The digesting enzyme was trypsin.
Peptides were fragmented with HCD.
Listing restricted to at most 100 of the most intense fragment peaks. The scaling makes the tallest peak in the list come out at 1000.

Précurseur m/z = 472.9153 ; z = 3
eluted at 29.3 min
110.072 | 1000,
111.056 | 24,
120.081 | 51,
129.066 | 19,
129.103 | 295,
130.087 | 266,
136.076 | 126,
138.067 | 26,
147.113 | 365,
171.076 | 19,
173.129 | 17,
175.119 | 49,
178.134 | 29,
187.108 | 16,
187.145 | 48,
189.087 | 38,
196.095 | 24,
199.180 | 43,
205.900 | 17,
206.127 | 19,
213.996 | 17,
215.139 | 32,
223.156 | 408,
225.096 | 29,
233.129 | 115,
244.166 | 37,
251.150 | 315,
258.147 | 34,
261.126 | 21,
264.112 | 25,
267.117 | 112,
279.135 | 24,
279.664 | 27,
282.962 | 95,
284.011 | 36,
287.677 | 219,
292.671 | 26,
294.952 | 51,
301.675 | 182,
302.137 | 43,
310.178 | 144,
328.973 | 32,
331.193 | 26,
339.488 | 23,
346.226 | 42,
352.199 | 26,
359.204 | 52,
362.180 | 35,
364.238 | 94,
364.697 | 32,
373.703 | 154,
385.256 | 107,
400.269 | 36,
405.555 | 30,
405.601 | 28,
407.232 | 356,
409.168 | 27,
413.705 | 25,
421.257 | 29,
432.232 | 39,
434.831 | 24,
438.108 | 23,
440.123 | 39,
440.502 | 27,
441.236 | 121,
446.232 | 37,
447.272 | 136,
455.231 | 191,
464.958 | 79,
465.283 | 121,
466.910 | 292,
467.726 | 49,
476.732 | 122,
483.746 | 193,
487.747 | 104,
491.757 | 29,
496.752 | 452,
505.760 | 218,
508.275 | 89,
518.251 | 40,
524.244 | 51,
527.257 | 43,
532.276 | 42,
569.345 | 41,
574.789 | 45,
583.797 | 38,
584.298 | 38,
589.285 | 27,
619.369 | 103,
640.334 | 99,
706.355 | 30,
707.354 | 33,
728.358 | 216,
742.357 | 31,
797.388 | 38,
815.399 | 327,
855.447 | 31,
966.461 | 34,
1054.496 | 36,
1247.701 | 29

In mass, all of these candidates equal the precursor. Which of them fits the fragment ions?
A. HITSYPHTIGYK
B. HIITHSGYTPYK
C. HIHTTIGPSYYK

B.

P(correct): 0.99
Labelled peaks: y1 at 147.113, y2 at 310.178, y3 at 407.232, y4 at 508.275, y6 at 728.358, y7 at 815.399, y8++ at 476.732, y9++ at 527.257, y10++ at 583.797, y11++ at 640.334, b2 at 251.150, b3 at 364.238, b4 at 465.283, b5++ at 301.675, b7++ at 373.703, b8++ at 455.231, b9++ at 505.760, y1-H2O at 129.103, y1-NH3 at 130.087, y7-H2O at 797.388, y8-H2O++ at 467.726, y9-H2O++ at 518.251, y10-H2O++ at 574.789, b3-H2O at 346.226, b4-H2O at 447.272, b5-H2O++ at 292.671, b7-H2O++ at 364.697, b8-H2O++ at 446.232, b9-H2O++ at 496.752, a2 at 223.156, precursor-H2O+++ at 466.910, int. IT-CO at 187.145, int. IT at 215.139, int. PY-CO at 233.129, int. PY at 261.126, int. ITH at 352.199, imm(H) at 110.072, imm(Y) at 136.076, y10++ isotope at 584.298